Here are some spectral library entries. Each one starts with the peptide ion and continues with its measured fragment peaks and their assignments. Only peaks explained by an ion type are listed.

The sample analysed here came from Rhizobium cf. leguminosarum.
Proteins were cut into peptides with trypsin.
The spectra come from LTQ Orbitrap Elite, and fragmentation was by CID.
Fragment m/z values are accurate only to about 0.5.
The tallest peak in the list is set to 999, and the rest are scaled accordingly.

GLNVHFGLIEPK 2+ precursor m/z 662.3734
243.93 390 y2
355.09 250 y3-H2O
373.08 82 y3
384.01 65 b4
486.11 65 y4
493.19 136 a5
521.18 296 b5
522.24 81 b5 13C
577.20 440 y10++
599.25 111 y5
639.37 71 y6-NH3
650.35 138 b6-H2O
653.26 120 prec-H2O++
656.33 98 y6
668.36 123 b6
785.36 88 y7-H2O
803.39 754 y7
804.34 245 y7 13C
838.31 128 b8
940.51 799 y8
941.51 447 y8 13C
951.46 368 b9
952.53 204 b9 13C
1039.53 143 y9
1040.43 90 y9 13C
1080.53 999 b10
1081.54 381 b10 13C
Estimated confidence: high

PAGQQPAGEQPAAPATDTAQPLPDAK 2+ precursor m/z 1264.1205
482.16 93 b5
640.27 230 y6
650.24 98 b7
651.26 46 b7 13C
818.27 53 b9-H2O
819.31 85 b9-NH3
836.27 150 b9
940.51 205 y9
946.49 118 b10-H2O
947.43 251 b10-NH3
948.38 59 b10-NH3 13C
964.42 428 b10
965.37 279 b10 13C
1023.52 57 y21++
1055.54 63 y10
1114.61 58 b12-H2O
1132.53 161 b12
1133.47 117 b12 13C
1156.71 69 y11
1185.50 60 b13-H2O
1186.53 173 b13-NH3
1187.52 118 b13-NH3 13C
1203.54 544 b13
1307.65 57 y13-NH3
1324.70 999 y13
1395.71 135 y14
1546.80 64 y16-NH3
1563.88 561 y16
1587.75 76 b17
1674.83 166 y17-NH3
1691.87 48 y17
1742.79 63 b19-NH3
1870.89 106 b20-NH3
1871.75 80 b20-NH3 13C
1878.04 65 y19
1887.81 84 b20
Estimated confidence: high